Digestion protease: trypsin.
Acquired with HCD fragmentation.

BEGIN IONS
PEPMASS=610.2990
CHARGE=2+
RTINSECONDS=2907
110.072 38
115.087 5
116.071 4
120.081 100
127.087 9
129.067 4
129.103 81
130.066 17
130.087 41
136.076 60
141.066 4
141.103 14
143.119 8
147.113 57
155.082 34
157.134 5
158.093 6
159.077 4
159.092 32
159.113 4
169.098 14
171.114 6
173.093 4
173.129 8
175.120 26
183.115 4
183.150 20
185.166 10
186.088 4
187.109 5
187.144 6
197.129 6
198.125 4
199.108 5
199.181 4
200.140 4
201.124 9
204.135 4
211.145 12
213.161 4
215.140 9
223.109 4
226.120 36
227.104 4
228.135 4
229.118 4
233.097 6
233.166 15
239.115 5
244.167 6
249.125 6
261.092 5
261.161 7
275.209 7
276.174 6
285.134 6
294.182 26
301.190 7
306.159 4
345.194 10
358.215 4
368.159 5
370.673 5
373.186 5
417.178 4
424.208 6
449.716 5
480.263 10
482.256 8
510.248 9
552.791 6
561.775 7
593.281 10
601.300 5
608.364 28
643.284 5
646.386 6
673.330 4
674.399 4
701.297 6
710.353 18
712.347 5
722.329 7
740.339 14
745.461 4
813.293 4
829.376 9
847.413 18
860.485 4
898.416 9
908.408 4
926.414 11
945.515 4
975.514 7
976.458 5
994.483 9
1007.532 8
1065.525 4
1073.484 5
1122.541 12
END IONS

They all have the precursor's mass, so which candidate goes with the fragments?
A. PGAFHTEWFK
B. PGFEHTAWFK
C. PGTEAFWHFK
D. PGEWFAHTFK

The answer is A, PGAFHTEWFK.

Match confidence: 99%
Fragment matches:
  120.081 F immonium
  129.103 y1-H2O
  147.113 y1
  130.087 y1-NH3
  110.072 H immonium
  226.120 b3
  155.082 b2
  159.092 W immonium
  294.182 y2
  847.413 y6
  710.353 y5
  740.339 b7
  1122.541 y9
  926.414 b8
  593.281 b6-H2O
  345.194 a4
  480.263 y3
  127.087 a2
  510.248 b5
  994.483 y7
  482.256 a5
  722.329 b7-H2O
  561.775 y9 2+
  276.174 y2-H2O
  285.134 FH internal
  424.208 y6 2+
  239.115 HT internal
  712.347 a7
  373.186 b4
  601.300 p-H2O 2+
  368.159 HTE internal
  370.673 b7 2+
  1073.484 b9
  908.408 b8-H2O
  417.178 TEW internal
  198.125 a3
  129.067 GA internal
  1065.525 y8